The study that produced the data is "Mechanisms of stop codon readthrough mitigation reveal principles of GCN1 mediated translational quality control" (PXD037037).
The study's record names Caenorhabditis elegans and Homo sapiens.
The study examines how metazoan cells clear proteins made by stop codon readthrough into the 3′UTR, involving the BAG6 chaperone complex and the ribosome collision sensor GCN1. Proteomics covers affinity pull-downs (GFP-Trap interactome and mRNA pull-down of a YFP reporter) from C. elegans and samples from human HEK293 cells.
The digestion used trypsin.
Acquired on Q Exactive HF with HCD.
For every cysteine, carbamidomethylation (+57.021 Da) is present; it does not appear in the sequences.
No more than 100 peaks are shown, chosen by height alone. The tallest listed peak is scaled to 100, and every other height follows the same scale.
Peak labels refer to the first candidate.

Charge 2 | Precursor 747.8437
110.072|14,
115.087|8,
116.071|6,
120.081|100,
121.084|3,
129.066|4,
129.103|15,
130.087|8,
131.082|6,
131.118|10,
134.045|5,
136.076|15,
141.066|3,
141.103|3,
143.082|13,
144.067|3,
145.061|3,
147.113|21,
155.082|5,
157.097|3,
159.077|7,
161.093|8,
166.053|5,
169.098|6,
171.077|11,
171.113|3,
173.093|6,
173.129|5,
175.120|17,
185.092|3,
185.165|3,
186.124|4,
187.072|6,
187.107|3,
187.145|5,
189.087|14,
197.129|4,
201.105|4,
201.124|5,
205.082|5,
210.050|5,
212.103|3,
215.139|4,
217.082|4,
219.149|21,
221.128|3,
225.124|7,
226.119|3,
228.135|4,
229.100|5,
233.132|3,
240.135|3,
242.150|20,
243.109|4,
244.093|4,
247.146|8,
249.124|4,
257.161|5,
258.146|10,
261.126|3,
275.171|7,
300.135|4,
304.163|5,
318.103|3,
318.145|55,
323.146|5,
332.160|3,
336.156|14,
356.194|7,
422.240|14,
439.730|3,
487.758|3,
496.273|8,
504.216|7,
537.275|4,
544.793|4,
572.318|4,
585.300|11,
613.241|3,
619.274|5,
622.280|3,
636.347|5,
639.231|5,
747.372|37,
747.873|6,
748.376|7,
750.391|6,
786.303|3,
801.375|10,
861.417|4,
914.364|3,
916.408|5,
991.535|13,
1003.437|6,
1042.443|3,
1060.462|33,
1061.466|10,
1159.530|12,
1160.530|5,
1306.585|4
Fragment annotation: 120.08 = immonium F, 318.15 = b3-H2O, 1060.46 = y9, 147.11 = y1, 219.15 = internal FV-CO, 136.08 = immonium Y, 129.10 = y1-H2O, 422.24 = y3, 189.09 = b2, 336.16 = b3, 1159.53 = y10, 585.30 = y4, 171.08 = b2-H2O, 258.15 = y2-NH3, 1061.47 = y9+i, 801.38 = y6, 130.09 = y1-NH3, 161.09 = a2, 247.15 = internal FV, 275.17 = y2, 1003.44 = y8, 304.16 = internal FVG, 916.41 = y7, 257.16 = y2-H2O, 1160.53 = y10+i, 249.12 = internal TF, 217.08 = internal SE, 1306.59 = y11, 221.13 = internal TF-CO, 121.08 = immonium F+i, 145.06 = internal GS, 1042.44 = y9-H2O, 157.10 = internal VG
Peptide: STFVGSDSEYFQK (99%)
PTMs: none
Formula: C67H95N15O24
Matched intensity: 53%
Bond coverage: 10 of 12
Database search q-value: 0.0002
Species: Caenorhabditis elegans
Precursor neutral mass: 1493.673 Da
Stretches of unproven order: S1-T2, S8-E9